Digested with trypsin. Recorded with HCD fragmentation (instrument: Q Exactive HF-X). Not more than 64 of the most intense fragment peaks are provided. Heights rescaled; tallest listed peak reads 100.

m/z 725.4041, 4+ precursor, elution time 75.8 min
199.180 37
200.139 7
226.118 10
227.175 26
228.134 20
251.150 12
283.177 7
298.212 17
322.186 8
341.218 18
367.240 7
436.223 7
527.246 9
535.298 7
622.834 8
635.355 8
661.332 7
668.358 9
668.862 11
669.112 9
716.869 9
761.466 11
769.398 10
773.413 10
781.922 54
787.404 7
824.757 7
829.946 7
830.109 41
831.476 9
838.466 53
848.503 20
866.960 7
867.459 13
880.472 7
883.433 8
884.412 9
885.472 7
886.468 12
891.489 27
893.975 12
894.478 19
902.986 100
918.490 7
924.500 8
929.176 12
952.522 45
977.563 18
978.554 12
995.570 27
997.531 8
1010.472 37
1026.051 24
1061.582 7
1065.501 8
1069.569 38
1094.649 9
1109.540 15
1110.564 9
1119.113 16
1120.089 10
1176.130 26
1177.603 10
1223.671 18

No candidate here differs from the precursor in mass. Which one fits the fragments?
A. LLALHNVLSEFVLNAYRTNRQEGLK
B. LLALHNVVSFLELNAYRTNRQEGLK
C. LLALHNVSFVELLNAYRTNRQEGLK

Which one? C, LLALHNVSFVELLNAYRTNRQEGLK. b and y ions with a match: 13 for A, 15 for B and 22 for C.

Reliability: 0.99
Peak identities:
  902.986 y15++
  781.922 y13++
  838.466 y14++
  952.522 y16++
  830.109 y21+++
  1069.569 y18++
  199.180 a2
  891.489 y23+++
  995.570 b9
  1176.130 y20++
  227.175 b2
  1026.051 y17++
  228.134 internal LN
  848.503 b8
  894.478 y15-NH3++
  977.563 b17++
  341.218 internal LLN
  1223.671 b11
  298.212 b3
  1119.113 y19++
  929.176 y24+++
  893.975 y15-H2O++
  251.150 internal LH
  978.554 b9-NH3
  761.466 b7
  668.862 y23++++
  773.413 y13-NH3++
  669.112 y23++++ isotope
  668.358 y11++
  831.476 b8-NH3
  716.869 y12-NH3++
  1094.649 b10
  635.355 y16+++
  322.186 internal ALH
  829.946 y14-NH3++
  200.139 internal LN-CO
  880.472 b23+++